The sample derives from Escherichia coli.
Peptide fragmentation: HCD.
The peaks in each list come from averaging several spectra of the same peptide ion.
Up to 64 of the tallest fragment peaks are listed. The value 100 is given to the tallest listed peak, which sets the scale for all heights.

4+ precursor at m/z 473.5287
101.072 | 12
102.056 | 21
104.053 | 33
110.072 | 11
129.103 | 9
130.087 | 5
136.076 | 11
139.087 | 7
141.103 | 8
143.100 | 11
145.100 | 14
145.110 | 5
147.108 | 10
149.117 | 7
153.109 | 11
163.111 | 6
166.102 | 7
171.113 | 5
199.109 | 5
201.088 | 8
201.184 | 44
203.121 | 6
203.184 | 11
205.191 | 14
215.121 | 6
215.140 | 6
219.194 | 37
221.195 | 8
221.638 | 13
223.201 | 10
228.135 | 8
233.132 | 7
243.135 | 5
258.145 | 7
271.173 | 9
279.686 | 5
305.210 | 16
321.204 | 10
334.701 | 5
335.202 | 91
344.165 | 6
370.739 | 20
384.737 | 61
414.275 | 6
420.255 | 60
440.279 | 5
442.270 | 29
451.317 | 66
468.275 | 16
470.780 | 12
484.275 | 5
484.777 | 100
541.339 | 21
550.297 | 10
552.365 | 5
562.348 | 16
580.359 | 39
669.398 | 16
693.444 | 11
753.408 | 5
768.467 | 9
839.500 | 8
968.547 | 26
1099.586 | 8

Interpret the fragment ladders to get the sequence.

The precursor has m/z 473.5287 and charge 4+, which gives a neutral mass of 1890.086 Da.

y series, C-terminal end first, starting from the mass of water plus a proton (19.018):
y1 451.317: +432.299 = K(+304.21)
y2 580.359: +129.042 = E
y3 693.444: +113.085 = L/I
The last y ion falls 1197.65 short of MH+, which corresponds to a gap, left open

b ladder, read from the N-terminal end, beginning with a proton (1.007):
b1 442.270: +441.263 = H with the terminal +304.21
b2 541.339: +99.069 = V
b3 669.398: +128.059 = Q
b4 768.467: +99.069 = V
b5 839.500: +71.033 = A
b6 968.547: +129.047 = E
b7 1099.586: +131.039 = M

The complement of y 693.444 lies 99.07 from b 1099.586: V

The spectrum matches [iTRAQ8plex]-HVQVAEMVIEK[iTRAQ8plex], whose calculated mass is 1890.086 Da. The mass differences alone cannot distinguish L from I.

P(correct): 99%
Fragment assignments: b6²⁺ 484.777, b3²⁺ 335.202, y1 451.317, b4²⁺ 384.737, b5²⁺ 420.255, y2 580.359, imm(M) 104.053, b1 442.270, b6 968.547, b2 541.339, imm(E) 102.056, b3 669.398, whole tag 305.210, y2-H2O 562.348, b1²⁺ 221.638, imm(Q) 101.072, imm(H) 110.072, y3 693.444, b7²⁺ 550.297, b2²⁺ 271.173, b4 768.467, internal AE 201.088, b5 839.500, b7 1099.586, internal VQ 228.135, internal IE-CO 215.140, a1 414.275, internal VA 171.113, internal IE 243.135